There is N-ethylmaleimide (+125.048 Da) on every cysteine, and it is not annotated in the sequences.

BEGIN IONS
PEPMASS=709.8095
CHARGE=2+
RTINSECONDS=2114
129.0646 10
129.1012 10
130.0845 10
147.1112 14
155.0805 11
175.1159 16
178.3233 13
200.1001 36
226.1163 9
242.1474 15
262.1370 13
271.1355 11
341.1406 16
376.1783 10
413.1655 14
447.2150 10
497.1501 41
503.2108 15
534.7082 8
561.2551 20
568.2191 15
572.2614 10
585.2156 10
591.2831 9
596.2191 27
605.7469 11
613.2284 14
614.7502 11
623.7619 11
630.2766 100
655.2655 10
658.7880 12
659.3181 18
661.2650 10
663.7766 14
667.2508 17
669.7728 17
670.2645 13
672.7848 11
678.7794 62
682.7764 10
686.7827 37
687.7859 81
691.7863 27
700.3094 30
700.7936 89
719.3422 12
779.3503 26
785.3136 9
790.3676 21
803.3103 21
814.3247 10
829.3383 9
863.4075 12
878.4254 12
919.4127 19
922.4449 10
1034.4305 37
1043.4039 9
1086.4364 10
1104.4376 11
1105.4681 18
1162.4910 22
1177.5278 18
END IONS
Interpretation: GAAASDVAFGTANDK plus an aluminium ion in place of three protons (+23.958 Da), site not determined [90%]
Precursor neutral mass: 1417.604 Da
Fragment ions: 700.7936: prec-H2O++; 497.1501: b6; 200.1001: b3; 596.2191: b7; 667.2508: b8; 147.1112: y1; 262.1370: y2; 271.1355: b4; 672.7848: y14-NH3++; 130.0845: y1-NH3; 447.2150: y4; 376.1783: y3; 129.0646: b2; 922.4449: y9; 814.3247: b9; 129.1012: y1-H2O

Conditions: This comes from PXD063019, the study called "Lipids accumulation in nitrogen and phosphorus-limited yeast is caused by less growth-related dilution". Organisms in this study: Yarrowia lipolytica and Rhodotorula toruloides. Recorded for this sample: strain: IFO0880; material: cells; method: label-free data-dependent acquisition, Orbitrap Fusion Lumos. Proteins were subjected to digestion with trypsin. Fragmentation technique: HCD.